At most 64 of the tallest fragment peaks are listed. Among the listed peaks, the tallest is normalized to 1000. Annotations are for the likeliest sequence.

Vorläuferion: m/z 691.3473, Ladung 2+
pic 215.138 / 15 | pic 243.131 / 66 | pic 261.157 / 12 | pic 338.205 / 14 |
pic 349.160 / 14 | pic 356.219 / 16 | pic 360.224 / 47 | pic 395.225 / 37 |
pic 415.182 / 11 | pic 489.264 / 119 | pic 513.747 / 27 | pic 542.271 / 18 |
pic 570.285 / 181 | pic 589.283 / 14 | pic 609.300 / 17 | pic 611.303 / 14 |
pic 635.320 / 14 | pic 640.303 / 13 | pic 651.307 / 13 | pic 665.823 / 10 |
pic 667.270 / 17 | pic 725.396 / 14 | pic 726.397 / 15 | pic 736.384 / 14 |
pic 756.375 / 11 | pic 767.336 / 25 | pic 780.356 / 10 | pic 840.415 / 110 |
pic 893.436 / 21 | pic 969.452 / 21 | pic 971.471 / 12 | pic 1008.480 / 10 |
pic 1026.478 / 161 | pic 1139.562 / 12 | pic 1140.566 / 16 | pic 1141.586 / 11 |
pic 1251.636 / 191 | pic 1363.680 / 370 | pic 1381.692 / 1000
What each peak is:
215.138 a2
243.131 b2
261.157 y2
338.205 b3-H2O
356.219 b3
360.224 y3
395.225 b4-H2O
415.182 int. LGED
489.264 y4
513.747 y9^2
570.285 y10^2
609.300 y5-NH3
725.396 y6
756.375 b7
840.415 y7
893.436 b8
969.452 y8
1008.480 y9-H2O
1026.478 y9
1139.562 y10
1140.566 y10 isotope
1381.692 p
Candidate: ELLGEDVHEVNK
Confidence: 0.99
Modifications: none
Elemental formula: C59H96N16O22
Monoisotopic mass: 1380.6885 Da
Intensity explained: 71%
Bonds covered: 9 of 11
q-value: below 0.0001
From protein: Type III restriction protein res subunit (Amuc_1522, B2ULF6)
Location: 576-587
Taxon: Akkermansia muciniphila
Measured neutral mass: 1380.680 Da

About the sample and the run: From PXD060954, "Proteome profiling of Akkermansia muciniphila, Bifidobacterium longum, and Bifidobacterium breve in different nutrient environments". The biological source of the sample is Akkermansia muciniphila ATCC BAA-835. Conditions of this sample: strain: ATCC BAA-835; treatment: monoculture; medium: BHI base medium; material: cell pellet; time: 24 h. Protein digestion was performed with trypsin. The instrument was timsTOF Pro.